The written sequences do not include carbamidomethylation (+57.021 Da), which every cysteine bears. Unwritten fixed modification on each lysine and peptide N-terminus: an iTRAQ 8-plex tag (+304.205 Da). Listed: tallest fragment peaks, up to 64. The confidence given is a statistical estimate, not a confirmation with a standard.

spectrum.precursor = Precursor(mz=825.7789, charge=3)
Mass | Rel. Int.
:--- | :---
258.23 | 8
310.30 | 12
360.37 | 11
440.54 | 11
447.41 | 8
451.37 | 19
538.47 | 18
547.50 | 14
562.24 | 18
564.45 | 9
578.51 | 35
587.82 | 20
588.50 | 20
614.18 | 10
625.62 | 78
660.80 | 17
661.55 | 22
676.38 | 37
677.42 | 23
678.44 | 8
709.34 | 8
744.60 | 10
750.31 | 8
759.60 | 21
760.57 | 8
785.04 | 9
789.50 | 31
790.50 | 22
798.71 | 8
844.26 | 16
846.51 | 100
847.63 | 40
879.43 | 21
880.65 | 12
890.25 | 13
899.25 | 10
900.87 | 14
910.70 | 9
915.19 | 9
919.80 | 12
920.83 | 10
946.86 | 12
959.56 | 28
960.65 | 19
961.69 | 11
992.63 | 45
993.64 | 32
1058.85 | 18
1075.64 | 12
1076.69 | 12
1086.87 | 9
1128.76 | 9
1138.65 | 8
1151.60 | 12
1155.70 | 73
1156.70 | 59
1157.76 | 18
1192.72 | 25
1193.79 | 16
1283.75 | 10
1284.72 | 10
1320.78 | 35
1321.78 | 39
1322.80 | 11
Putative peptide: IM[Oxidation]DQAITVGAPVIGLNDSGGAR (0.99)
Molecular formula: C98[13C]7H179N30[15N]O35S
Theoretical neutral mass: 2474.3106 Da
Explained intensity: 62%
Bond coverage: 12 of 21
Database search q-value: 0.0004
Protein: Propionyl-CoA carboxylase beta chain, mitochondrial (Pccb, P07633)
Protein positions: 146-167
Neutral mass: 2474.315 Da
Matched peaks: y9 (846.51) | b9^2 (625.62) | y12 (1155.70) | y12 isotope (1156.70) | b6 (992.63) | y9 isotope (847.63) | y7 (676.38) | y12^2 (578.51) | b10 (1320.78) | b6 isotope (993.64) | y8 (789.50) | y10 (959.56) | b8 (1192.72) | b5 (879.43) | y10 isotope (960.65) | b18^2 (1058.85) | y6 (562.24) | b8 isotope (1193.79) | b14^2 (844.26) | b15^2 (900.87) | b7-H2O (1075.64) | y4 (360.37) | y14 (1283.75) | y14 isotope (1284.72) | y13^2 (614.18) | y12-NH3 (1138.65) | y5 (447.41)

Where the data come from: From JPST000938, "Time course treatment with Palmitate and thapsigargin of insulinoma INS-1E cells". Sample source (organism): Rattus rattus. Recorded for this sample: material: INS-1E insulinoma cells; strain: INS-1E. The digesting enzyme was trypsin. For these measurements the instrument was LTQ Orbitrap Velos and fragmentation was done by CID. Low-resolution MS/MS; allow 0.5 m/z on fragment masses.